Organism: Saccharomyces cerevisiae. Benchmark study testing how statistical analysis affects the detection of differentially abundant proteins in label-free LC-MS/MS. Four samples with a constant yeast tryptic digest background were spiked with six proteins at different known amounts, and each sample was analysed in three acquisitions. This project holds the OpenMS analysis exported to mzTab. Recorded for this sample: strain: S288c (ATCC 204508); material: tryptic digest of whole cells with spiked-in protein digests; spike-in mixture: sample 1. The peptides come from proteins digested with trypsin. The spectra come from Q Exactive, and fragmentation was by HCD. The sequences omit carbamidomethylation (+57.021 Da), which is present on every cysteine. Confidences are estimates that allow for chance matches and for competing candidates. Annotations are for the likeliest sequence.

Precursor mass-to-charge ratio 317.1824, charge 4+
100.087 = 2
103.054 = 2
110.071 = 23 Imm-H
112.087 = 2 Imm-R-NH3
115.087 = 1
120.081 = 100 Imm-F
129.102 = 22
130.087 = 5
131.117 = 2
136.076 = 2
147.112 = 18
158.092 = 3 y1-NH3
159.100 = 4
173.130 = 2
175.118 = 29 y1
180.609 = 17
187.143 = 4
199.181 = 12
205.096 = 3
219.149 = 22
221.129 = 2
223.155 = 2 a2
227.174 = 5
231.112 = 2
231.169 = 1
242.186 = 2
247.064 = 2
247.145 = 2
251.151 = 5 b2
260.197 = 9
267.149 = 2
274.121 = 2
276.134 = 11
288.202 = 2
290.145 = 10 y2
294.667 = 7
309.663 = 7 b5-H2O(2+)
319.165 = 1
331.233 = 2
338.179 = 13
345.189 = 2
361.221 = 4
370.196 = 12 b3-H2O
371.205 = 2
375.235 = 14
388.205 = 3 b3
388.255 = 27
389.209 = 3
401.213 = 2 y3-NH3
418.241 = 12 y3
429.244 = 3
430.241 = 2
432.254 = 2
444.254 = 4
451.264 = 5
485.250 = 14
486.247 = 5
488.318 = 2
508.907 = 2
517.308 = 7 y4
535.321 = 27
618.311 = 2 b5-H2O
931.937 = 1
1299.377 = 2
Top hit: HLHFTLVKDR
ID confidence: 99%
Molecular formula: C58H92N18O14
Calculated mass: 1264.7040 Da
Precursor error: -2.8 ppm
Share of listed intensity explained: 42%
Bonds covered: 6 of 9
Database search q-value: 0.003
Protein: Glycogen phosphorylase, muscle form (PYGM, P00489)
Residues: 35-44
Organism: Oryctolagus cuniculus